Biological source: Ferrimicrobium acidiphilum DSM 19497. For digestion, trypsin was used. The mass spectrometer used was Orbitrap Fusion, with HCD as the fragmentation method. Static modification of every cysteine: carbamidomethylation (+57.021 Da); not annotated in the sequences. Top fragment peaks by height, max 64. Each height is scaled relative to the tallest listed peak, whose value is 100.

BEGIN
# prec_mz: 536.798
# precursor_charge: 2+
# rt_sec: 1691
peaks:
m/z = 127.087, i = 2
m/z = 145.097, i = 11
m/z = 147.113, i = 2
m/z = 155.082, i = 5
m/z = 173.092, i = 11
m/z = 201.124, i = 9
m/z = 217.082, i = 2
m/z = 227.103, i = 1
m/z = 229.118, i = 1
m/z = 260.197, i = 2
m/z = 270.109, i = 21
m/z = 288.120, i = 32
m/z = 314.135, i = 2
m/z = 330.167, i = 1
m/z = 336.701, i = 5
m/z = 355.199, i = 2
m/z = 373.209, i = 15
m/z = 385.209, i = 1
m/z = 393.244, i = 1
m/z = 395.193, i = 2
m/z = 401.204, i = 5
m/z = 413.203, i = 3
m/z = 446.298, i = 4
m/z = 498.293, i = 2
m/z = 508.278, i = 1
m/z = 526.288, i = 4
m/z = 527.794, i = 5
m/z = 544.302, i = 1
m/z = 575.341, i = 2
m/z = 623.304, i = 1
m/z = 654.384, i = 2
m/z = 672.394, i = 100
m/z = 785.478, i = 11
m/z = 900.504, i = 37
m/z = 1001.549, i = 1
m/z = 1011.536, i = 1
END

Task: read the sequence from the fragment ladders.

At charge 2+, a precursor m/z of 536.798 gives a neutral mass of 1071.581 Da.

y series | from C-terminus | start H2O + H+ (19.018):
y1 147.113: +128.095 = K
y2 260.197: +113.084 = L/I
y4 446.298: +186.101 = a gap consistent with S + V
y5 575.341: +129.043 = E
y6 672.394: +97.053 = P
y7 785.478: +113.084 = L/I
y8 900.504: +115.026 = a mass that would fit D
y9 1001.549: +101.045 = T
Last y -> MH+ (whole peptide): 71.04 = A

From the N-terminus, the b series, with one proton (1.007) as its origin:
b2 173.092: +172.085 = a gap consistent with A + T
b3 288.120: +115.028 = a mass that would fit D
b4 401.204: +113.084 = L/I

That gives AT<115.028>LPE<186.101>LK; these steps do not settle the rest. Each L may be isoleucine.

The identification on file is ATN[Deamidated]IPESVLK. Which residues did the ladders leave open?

115.028: N[Deamidated], 115.027 by calculation
186.101: SV, 186.100 by calculation
Total: 1071.581 Da calculated, 1071.581 Da from the precursor.

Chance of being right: 0.99
What each peak is:
672.39,y_6+
900.50,y_8+
288.12,b_3+
270.11,b_3-H2O+
373.21,a_4+
173.09,b_2+
785.48,y_7+
145.10,a_2+
201.12,int. N[Deamidated]I-CO
336.70,y_6++
401.20,b_4+
527.79,precursor-H2O++
155.08,b_2-H2O+
526.29,int. PESVL
446.30,y_4+
413.20,int. PESV
314.14,int. PES
217.08,int. TN[Deamidated]
575.34,y_5+
260.20,y_2+
654.38,y_6-H2O+
147.11,y_1+
1001.55,y_9+
330.17,int. TN[Deamidated]I
393.24,y_7++
229.12,int. N[Deamidated]I
227.10,int. PE